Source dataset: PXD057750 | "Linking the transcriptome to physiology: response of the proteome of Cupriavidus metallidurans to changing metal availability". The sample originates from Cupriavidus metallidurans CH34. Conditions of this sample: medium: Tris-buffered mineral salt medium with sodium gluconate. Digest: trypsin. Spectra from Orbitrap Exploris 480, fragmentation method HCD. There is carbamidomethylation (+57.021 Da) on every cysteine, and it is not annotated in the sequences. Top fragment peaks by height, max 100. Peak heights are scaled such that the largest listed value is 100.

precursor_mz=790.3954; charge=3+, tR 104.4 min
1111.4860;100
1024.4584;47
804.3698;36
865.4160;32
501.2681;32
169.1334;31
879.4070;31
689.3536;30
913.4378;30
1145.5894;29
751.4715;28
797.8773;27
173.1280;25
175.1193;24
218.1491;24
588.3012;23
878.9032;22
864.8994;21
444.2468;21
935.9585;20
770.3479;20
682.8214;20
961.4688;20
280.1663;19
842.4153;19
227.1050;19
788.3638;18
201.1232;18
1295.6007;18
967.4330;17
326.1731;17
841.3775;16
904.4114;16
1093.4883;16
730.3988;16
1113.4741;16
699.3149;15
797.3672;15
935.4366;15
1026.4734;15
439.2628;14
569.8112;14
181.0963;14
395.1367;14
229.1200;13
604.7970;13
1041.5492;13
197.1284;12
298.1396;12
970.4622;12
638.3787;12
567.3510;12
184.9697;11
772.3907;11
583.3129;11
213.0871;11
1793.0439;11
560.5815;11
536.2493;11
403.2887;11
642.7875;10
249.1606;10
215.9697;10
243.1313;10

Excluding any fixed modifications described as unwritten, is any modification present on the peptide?
No, none to report.

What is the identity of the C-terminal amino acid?
It is lysine (K).

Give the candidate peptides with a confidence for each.
AIKPDLIYCAISGYDTSGPEAK
Certainty: very strong
Alternatives: none close

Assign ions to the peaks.
1111.49 y11 | 1024.46 y10 | 804.37 y8 | 501.27 y5 | 689.35 y7 | 1145.59 b10 | 751.47 b7 | 218.15 y2 | 588.30 y6 | 444.25 y4 | 201.12 y2-NH3 | 1295.60 y13 | 967.43 y9 | 1093.49 y11-H2O | 395.14 internal YCA | 197.13 b4-NH3 2+ | 298.14 internal PEA | 638.38 b6

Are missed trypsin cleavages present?
Zero missed sites.

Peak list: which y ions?
y2, y4, y5, y6, y7, y8, y9, y10, y11 and y13.

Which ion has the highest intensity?
The ion y11 gives the peak at m/z 1111.4860; it corresponds to the last 11 residues (SGYDTSGPEAK), charge 1+.

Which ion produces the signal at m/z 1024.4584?
The peak at m/z 1024.4584 is the ion y10, which here means the last 10 residues (GYDTSGPEAK), charge 1+.